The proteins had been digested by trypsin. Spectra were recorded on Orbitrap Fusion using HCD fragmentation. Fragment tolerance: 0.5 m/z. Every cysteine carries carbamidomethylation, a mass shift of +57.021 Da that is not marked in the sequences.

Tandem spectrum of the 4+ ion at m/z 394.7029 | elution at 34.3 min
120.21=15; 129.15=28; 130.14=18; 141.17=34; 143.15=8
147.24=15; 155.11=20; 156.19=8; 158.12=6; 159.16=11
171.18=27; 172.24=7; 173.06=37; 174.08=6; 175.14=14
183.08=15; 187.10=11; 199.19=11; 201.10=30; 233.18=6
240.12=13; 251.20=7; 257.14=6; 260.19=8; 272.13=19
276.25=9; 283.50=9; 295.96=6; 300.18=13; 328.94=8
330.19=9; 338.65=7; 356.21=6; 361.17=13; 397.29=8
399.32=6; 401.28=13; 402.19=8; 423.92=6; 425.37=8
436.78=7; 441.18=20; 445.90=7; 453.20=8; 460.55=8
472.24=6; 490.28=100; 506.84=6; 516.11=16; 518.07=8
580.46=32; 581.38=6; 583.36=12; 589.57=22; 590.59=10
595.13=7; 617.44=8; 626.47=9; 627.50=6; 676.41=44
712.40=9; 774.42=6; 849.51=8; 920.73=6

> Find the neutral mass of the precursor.
The value is 1574.782 Da, the product of (m/z − 1.00728) and 4.

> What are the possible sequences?
AEVVEQAHEWHLK [0.99]

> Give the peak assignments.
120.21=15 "?"; 129.15=28 "y1-H2O"; 130.14=18 "?"; 141.17=34 "?"; 143.15=8 "?"
147.24=15 "y1"; 155.11=20 "?"; 156.19=8 "?"; 158.12=6 "?"; 159.16=11 "Imm-W"
171.18=27 "?"; 172.24=7 "?"; 173.06=37 "a2"; 174.08=6 "?"; 175.14=14 "?"
183.08=15 "b2-H2O"; 187.10=11 "?"; 199.19=11 "y3^2"; 201.10=30 "b2"; 233.18=6 "?"
240.12=13 "?"; 251.20=7 "?"; 257.14=6 "?"; 260.19=8 "y2"; 272.13=19 "a3"
276.25=9 "?"; 283.50=9 "?"; 295.96=6 "?"; 300.18=13 "b3"; 328.94=8 "b6^2"
330.19=9 "?"; 338.65=7 "?"; 356.21=6 "?"; 361.17=13 "?"; 397.29=8 "y3"
399.32=6 "b4"; 401.28=13 "?"; 402.19=8 "?"; 423.92=6 "b8-H2O^2"; 425.37=8 "y6^2"
436.78=7 "?"; 441.18=20 "?"; 445.90=7 "?"; 453.20=8 "?"; 460.55=8 "?"
472.24=6 "?"; 490.28=100 "?"; 506.84=6 "?"; 516.11=16 "?"; 518.07=8 "?"
580.46=32 "y9-H2O^2"; 581.38=6 "?"; 583.36=12 "y4"; 589.57=22 "y9^2"; 590.59=10 "?"
595.13=7 "?"; 617.44=8 "?"; 626.47=9 "?"; 627.50=6 "?"; 676.41=44 "?"
712.40=9 "y5"; 774.42=6 "?"; 849.51=8 "y6"; 920.73=6 "?"

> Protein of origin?
Isobutyryl-CoA dehydrogenase (ibd2, Q8RM51), residues 194 to 206 (not unique: other genes encoding it, 2).

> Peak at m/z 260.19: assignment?
The peak at m/z 260.19 belongs to y2, i.e. the last 2 residues (LK), charge 1+.

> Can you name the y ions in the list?
y1, y2, y3, y4, y5, y6 and y9.